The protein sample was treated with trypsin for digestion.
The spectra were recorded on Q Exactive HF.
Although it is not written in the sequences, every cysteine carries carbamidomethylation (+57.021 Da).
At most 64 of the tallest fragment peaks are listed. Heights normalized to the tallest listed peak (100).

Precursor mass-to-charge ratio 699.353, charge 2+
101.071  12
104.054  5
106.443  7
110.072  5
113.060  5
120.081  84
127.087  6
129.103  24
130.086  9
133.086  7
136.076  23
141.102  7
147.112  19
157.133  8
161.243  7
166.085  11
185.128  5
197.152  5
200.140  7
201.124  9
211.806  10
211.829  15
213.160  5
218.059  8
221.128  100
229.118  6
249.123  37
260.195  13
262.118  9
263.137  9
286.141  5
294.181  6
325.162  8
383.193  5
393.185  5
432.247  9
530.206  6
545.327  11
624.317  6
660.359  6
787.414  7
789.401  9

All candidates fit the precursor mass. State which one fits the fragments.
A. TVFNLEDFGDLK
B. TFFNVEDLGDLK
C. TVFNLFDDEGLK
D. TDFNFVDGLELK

B, sequence TFFNVEDLGDLK.

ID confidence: 99%
Labelled peaks: 120.08 = F immonium; 129.10 = y(1)-H2O; 130.09 = y(1)-NH3; 147.11 = y(1); 201.12 = int(VE-CO); 221.13 = a(2); 229.12 = int(VE); 249.12 = b(2); 260.20 = y(2); 262.12 = int(FN); 286.14 = int(DLG); 432.25 = y(4); 545.33 = y(5); 660.36 = y(6); 789.40 = y(7)